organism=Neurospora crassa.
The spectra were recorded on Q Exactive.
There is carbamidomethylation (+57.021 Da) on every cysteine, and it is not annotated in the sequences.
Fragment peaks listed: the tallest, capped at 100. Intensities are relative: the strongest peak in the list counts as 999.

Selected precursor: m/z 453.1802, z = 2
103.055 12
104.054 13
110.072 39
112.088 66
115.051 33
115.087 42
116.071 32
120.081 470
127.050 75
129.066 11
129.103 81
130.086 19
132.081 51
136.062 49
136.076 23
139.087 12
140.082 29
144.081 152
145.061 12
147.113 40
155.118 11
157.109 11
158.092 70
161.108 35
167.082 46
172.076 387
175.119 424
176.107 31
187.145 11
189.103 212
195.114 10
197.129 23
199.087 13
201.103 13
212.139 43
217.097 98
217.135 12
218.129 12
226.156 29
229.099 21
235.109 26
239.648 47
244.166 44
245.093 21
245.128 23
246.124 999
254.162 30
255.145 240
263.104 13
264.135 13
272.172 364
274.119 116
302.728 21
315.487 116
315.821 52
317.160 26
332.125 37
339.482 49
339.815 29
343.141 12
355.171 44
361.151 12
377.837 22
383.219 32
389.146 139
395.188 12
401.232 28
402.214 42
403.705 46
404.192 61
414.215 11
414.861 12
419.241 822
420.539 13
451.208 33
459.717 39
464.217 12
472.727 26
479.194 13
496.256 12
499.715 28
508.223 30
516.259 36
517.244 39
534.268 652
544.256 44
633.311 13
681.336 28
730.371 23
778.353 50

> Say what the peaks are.
ion	m/z
y_3	419.241
y_4	534.268
imm. F	120.081
y_1	175.119
y_2	272.172
y_2-NH3	255.145
b_4-H3PO4	389.146
b_3-H3PO4	274.119
b_2-H3PO4	127.050
y_1-NH3	158.092
imm. R-NH3	112.088
parent-H3PO4 2+	404.192
y_3-NH3	402.214
y_4-NH3	517.244
y_4-H2O	516.259
y_2-H2O	254.162
y_5	681.336
y_3-H2O	401.232
internal FD-CO	235.109
internal FP	245.128
internal FD	263.104
internal FP-CO	217.135
y_1-H2O	157.109

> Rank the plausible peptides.
1. GS(ph)FDFPR, probability 0.99

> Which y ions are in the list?
y1, y2, y3, y4 and y5.

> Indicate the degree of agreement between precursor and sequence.
Referenced to the computed m/z of 453.1813, the error is -2.4 ppm.